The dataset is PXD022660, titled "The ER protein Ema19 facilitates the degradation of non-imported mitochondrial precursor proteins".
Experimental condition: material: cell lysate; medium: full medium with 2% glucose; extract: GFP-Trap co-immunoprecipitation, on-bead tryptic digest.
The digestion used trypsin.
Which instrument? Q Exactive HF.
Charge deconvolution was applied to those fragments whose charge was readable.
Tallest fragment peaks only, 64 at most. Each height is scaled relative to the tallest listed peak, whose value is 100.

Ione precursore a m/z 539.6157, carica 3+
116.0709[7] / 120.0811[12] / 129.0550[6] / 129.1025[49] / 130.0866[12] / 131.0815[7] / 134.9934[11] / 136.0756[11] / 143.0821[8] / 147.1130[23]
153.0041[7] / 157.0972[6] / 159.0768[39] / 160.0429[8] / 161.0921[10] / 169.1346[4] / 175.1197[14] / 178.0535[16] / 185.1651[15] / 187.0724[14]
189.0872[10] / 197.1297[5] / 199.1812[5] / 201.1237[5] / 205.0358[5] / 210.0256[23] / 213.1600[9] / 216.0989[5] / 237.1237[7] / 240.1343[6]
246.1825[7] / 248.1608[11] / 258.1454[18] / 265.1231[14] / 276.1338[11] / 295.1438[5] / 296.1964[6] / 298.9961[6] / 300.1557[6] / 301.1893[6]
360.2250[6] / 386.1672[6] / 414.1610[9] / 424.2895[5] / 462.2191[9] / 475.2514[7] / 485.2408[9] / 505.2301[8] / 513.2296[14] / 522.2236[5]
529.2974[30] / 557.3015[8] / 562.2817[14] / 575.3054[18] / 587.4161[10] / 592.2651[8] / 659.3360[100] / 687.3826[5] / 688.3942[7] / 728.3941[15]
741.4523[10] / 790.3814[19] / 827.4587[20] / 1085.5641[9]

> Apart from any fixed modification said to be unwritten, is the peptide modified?
No, none.

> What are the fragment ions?
147.1130 y1 +K
246.1825 y2 +V
360.2250 y3 +N
475.2514 y4 +D
562.2817 y5 +S
659.3360 y6 +P
790.3814 y7 +M
1085.5641 y10 +PVV
189.0872 b2 +ST
728.3941 b7
827.4587 b8 +V
129.1025 y1-H2O
130.0866 y1-NH3
386.1672 b4-H2O
161.0921 a2
296.1964 internal PVV
414.1610 internal PSDN
424.2895 internal KPVV
513.2296 internal PSDNV

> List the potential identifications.
STSQKPVVMPSDNVK
How sure: 99%

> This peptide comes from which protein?
RNA-binding protein SGN1 (SGN1, P40561, Saccharomyces cerevisiae), residues 227 to 241.

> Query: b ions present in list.
b2, b7 and b8.